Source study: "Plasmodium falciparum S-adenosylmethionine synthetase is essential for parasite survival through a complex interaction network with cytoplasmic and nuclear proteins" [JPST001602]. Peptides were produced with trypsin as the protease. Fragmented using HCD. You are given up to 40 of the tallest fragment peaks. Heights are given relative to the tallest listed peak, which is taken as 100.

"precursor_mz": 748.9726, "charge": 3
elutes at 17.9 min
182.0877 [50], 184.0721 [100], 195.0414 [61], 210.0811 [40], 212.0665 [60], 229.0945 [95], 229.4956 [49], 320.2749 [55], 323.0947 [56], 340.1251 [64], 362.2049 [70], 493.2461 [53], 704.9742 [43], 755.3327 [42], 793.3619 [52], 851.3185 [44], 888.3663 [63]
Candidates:
1) NNQNMNNDEYTNHYMSQK, probability 0.60
Peak assignments: y3 = 362.2049, y4 = 493.2461, y6 = 793.3619, b2 = 229.0945, b2-17 = 212.0665, b3-17 = 340.1251